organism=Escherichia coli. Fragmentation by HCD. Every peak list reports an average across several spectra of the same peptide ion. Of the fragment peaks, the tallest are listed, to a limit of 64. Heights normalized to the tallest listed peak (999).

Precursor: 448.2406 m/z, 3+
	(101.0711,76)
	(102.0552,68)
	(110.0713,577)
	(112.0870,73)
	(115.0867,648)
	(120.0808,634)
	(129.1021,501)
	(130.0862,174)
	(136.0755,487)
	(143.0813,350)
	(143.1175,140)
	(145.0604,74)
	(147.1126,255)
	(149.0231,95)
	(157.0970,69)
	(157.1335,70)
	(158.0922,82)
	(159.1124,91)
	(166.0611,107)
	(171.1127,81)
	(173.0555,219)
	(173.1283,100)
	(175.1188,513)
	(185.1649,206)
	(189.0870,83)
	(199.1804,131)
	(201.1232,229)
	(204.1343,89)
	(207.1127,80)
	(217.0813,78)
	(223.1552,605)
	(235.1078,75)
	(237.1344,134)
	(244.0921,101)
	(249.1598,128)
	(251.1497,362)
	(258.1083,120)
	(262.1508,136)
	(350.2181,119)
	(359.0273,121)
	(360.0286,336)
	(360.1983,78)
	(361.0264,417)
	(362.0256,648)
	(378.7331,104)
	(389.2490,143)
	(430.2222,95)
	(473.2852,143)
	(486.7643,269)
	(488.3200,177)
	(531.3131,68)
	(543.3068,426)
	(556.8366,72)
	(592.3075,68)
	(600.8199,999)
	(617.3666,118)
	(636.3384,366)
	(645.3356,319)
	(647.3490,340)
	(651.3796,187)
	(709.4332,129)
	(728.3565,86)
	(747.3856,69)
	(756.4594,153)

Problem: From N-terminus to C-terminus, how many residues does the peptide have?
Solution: Length: 12 residues.

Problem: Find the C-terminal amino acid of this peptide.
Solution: Arginine, symbol R.

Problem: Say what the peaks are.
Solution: y1 175.1188; y3 360.1983; y4 473.2852; y7(2+) 430.2222; y8(2+) 486.7643; y9(2+) 543.3068; y10(2+) 600.8199; y11(2+) 636.3384; b2 143.0813; b3 258.1083; y1-NH3 158.0922; y10-NH3(2+) 592.3075; a2 115.0867; immonium R-NH3 112.0870

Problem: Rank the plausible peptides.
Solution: AADILRDDLANR (99%)

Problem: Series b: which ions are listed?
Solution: b2 and b3.

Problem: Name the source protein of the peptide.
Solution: Flagellar motor switch protein FliG (fliG, P0ABZ1), residues 282 to 293.